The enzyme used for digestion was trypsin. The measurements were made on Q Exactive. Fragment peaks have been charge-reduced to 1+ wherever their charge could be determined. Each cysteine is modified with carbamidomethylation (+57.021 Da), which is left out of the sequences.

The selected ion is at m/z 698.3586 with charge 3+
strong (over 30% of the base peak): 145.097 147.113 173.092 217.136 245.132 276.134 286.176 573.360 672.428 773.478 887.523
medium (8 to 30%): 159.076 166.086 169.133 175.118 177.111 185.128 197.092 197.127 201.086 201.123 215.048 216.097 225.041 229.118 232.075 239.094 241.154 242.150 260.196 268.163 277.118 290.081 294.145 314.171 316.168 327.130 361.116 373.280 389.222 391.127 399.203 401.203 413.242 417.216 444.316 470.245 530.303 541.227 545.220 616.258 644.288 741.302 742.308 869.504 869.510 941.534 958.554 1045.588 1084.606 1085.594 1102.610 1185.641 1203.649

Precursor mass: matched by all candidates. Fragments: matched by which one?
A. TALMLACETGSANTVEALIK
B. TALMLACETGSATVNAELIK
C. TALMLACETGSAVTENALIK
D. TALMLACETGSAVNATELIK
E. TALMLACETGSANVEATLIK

It's A: TALMLACETGSANTVEALIK. A count of matched b and y ions gives 16 for A, 13 for B, 13 for C, 12 for D and 13 for E.

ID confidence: 99%
Peak assignments: a2 at 145.097, y1 at 147.113, int(TG) at 159.076, b2 at 173.092, int(AL) at 185.128, int(EA) at 201.086, int(TV) at 201.123, int(NT) at 216.097, int(LM-CO) at 217.136, int(VE) at 229.118, int(AC) at 232.075, int(LM) at 245.132, y2 at 260.196, b3-H2O at 268.163, b3 at 286.176, int(CE) at 290.081, int(EAL) at 314.171, int(ALM) at 316.168, int(ACE) at 361.116, y3 at 373.280, a4 at 389.222, int(CET) at 391.127, b4-H2O at 399.203, int(TVEA) at 401.203, int(VEAL) at 413.242, b4 at 417.216, y4 at 444.316, b5 at 530.303, y5 at 573.360, y6 at 672.428, y7 at 773.478, y8-H2O at 869.510, y8 at 887.523, y9-NH3 at 941.534, y9 at 958.554, y10 at 1045.588, y11-H2O at 1084.606, y11 at 1102.610, y12-H2O at 1185.641, y12 at 1203.649